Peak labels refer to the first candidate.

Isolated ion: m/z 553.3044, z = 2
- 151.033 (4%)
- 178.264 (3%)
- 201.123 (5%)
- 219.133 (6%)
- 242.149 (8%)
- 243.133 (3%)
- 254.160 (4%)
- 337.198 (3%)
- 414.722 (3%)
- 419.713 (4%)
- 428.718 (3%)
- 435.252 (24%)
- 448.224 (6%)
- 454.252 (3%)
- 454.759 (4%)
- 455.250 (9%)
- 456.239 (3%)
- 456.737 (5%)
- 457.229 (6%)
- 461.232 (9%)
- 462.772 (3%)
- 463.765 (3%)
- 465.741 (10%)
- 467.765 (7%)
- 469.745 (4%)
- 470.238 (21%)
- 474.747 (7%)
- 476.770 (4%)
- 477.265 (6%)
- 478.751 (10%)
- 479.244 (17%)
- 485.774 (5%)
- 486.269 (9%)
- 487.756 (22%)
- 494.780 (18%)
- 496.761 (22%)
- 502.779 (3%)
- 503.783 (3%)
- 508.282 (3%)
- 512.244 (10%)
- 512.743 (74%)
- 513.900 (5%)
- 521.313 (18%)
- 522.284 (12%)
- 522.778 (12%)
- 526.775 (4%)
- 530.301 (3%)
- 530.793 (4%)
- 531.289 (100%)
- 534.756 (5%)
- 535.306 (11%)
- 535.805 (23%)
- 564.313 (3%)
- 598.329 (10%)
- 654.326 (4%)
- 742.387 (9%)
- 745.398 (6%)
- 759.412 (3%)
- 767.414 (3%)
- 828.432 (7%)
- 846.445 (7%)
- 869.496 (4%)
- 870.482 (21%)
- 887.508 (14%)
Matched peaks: 454.252 (y(7)^2), 502.779 (y(8)^2), 598.329 (b(5)), 745.398 (b(6)), 846.445 (b(7)), 487.756 (b(8)^2), 242.149 (y(2)-18), 243.133 (y(2)-17), 337.198 (b(3)-18), 828.432 (b(7)-18), 414.722 (b(7)-18^2), 478.751 (b(8)-18^2), 479.244 (b(8)-17^2)
Top hit: TPRKDFTQL
Probability: 90%
Modifications: none; Calculated mass: 1104.5928 Da; Mass error: +1.3 ppm; Protein match: Mitogen-activated protein kinase 13 (MAPK13, O15264); Neutral mass: 1104.594 Da; Residues the ladder does not order: R3-D5

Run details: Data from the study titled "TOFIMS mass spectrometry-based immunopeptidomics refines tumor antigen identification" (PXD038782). The sample under study is from Homo sapiens. Sample details: extract: HLA ligand immunoaffinity purification; method: Orbitrap Fusion Lumos DDA. The peptides under study were measured in the absence of a protease digestion step. The peptide ions were fragmented by CID.